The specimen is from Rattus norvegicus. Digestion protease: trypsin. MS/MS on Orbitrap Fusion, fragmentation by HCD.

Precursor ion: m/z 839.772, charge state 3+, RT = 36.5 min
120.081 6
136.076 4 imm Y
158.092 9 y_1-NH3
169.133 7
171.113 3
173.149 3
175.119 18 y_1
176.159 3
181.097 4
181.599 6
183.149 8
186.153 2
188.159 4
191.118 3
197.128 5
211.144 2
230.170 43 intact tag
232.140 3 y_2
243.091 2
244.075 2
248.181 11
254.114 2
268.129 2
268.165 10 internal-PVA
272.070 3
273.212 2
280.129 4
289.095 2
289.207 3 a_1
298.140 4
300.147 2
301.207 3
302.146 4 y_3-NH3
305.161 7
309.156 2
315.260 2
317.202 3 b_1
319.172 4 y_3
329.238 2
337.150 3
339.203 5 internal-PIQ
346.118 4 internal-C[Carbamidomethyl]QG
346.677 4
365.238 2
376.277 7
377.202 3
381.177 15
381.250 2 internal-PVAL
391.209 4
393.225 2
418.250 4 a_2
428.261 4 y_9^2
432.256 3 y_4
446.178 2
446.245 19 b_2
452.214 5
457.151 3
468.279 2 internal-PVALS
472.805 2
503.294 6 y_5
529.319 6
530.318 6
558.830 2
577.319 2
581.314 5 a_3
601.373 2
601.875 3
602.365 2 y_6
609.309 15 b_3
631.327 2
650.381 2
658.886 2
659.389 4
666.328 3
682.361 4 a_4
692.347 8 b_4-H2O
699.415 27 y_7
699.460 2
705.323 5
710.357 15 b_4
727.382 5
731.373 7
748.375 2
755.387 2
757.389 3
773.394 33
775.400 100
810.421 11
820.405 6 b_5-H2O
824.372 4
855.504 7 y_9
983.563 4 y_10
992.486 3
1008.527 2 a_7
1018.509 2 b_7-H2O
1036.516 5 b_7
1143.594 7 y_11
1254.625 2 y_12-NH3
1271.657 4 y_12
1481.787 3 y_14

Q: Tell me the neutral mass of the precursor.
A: 2516.294 Da, where the mass equals 3 times (m/z − 1.00728).

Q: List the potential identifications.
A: [TMT6plex]-SEYTQPTPIQC[Carbamidomethyl]QGVPVALSGR (99%)